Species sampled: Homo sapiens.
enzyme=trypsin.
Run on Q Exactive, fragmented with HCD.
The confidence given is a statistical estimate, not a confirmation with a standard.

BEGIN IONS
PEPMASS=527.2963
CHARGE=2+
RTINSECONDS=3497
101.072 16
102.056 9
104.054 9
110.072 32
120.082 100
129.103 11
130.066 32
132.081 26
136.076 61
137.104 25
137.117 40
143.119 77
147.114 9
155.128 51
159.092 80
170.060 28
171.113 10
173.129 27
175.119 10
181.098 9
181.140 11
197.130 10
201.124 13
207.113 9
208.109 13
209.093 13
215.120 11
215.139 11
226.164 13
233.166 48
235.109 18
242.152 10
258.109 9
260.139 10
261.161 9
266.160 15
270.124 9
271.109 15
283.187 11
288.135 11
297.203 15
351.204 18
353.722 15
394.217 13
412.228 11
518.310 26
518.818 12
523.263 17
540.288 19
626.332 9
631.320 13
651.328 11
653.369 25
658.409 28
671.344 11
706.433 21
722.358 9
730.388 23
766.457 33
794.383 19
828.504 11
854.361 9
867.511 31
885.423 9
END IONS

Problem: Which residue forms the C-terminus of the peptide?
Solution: Lysine, i.e. K.

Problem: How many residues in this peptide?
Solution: It has 8 residues.

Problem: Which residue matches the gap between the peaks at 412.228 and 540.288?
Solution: A gap of 128.060 fits glutamine (Q), residue mass 128.059.

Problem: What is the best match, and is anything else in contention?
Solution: WTLLQEQK(+8.01)
Assignment confidence: 0.99

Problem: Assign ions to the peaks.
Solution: 101.072 [imm. Q]; 102.056 [imm. E]; 137.117 [y1-H2O]; 155.128 [y1]; 159.092 [imm. W]; 260.139 [a2]; 266.160 [y2-NH3]; 270.124 [b2-H2O]; 283.187 [y2]; 288.135 [b2]; 394.217 [y3-H2O]; 412.228 [y3]; 523.263 [y4-NH3]; 540.288 [y4]; 653.369 [y5]; 766.457 [y6]; 867.511 [y7]

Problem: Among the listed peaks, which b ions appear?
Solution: b2.

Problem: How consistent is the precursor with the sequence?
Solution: The m/z calculates to 527.2946, so the error is +3.3 ppm.

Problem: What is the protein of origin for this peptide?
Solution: Keratin, type II cytoskeletal 7 (KRT7, P08729), residues 123 to 130.